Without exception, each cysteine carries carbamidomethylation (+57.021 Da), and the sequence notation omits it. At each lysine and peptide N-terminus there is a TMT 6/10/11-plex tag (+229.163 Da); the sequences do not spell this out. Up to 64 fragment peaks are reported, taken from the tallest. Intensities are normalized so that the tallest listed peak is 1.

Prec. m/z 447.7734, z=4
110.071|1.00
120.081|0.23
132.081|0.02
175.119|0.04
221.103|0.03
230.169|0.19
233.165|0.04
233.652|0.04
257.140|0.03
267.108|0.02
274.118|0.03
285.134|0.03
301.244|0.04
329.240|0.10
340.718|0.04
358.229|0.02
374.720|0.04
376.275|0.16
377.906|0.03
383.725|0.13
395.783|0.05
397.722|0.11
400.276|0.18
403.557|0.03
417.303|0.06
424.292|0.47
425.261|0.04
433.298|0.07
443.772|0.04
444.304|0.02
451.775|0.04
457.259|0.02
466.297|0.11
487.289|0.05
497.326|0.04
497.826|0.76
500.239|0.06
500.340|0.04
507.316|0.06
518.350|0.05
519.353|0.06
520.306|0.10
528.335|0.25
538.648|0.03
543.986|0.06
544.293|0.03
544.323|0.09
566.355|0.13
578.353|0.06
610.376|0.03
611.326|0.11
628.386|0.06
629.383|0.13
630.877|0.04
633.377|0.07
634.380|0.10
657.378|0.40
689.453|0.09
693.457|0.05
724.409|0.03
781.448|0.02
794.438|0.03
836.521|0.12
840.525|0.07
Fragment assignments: 376.275: y1 +K | 433.298: y2 +G | 395.783: y3^2+ +K | 424.292: y4^2+ +G | 497.826: y5^2+ +F | 566.355: y6^2+ +H | 377.906: y6^3+ | 630.877: y7^2+ +E | 487.289: y9^3+ +AQ | 329.240: b1 +V | 400.276: b2 +A | 528.335: b3 +Q | 657.378: b4 +E | 794.438: b5 +H | 397.722: b5^2+ | 301.244: a1 | 500.340: a3 | 629.383: a4 | 257.140: int HF-28 | 267.108: int EH | 285.134: int HF | 110.071: immonium H | 120.081: immonium F | 230.169: intact tag
Best hit: VAQEHFGKGK
Confidence in the match: high, 99%
Calculated monoisotopic mass: 1787.0662 Da
Share of listed intensity explained: 68%
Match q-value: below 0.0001
Source protein: Serotransferrin (Tf, Q921I1)
Species: Mus musculus
Residues whose order the peaks leave open: none

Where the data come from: The sample material stems from Mus musculus. Sample conditions: strain: C57BL/6N; sex: male and female mixed in TMT set. Digestion of the proteins employed trypsin. Peptides were fragmented with HCD and the spectra were recorded on Orbitrap Exploris 240.